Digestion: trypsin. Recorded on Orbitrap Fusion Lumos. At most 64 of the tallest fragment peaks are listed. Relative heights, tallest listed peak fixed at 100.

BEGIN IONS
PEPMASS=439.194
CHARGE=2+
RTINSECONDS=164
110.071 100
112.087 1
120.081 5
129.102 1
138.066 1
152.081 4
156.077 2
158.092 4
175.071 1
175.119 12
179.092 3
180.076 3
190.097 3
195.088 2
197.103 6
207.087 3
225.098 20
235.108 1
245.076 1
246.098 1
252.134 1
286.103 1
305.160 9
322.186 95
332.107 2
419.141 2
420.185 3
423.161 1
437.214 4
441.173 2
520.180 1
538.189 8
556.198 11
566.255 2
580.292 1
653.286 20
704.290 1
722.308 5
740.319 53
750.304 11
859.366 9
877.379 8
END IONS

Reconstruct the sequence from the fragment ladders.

Precursor (2+) at m/z 439.194: neutral mass 876.373 Da.

y ions in order from the C-terminus, measured from water plus a proton (19.018):
y1 175.119: +156.101 = R
y2 322.186: +147.067 = F
y3 437.214: +115.028 = D
y4 566.255: +129.041 = E
y5 653.286: +87.031 = S
y6 740.319: +87.033 = S
Remaining mass between the last y ion and MH+: 137.06 = H

b ladder from the N-terminus, baseline proton = 1.007:
b2 225.098: +224.091 = a gap, perhaps H + S
b4 441.173: +216.075 = a gap, perhaps D + T, or E + S
b5 556.198: +115.025 = D
Subtract the last b ion from the whole peptide (MH+, less water): 303.17 = a gap, perhaps F + R

We match the spectrum to HSSEDFR, calculated mass 876.373 Da.

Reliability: 99%
Assigned peaks: 175.119 is y1; 322.186 is y2; 437.214 is y3; 566.255 is y4; 653.286 is y5; 740.319 is y6; 225.098 is b2; 441.173 is b4; 556.198 is b5; 158.092 is y1-NH3; 305.160 is y2-NH3; 420.185 is y3-NH3; 722.308 is y6-H2O; 207.087 is b2-H2O; 423.161 is b4-H2O; 538.189 is b5-H2O; 197.103 is a2; 877.379 is precursor; 175.071 is int(SS); 245.076 is int(ED); 332.107 is int(SED); 419.141 is int(SSED); 110.071 is imm H; 112.087 is imm R-NH3; 120.081 is imm F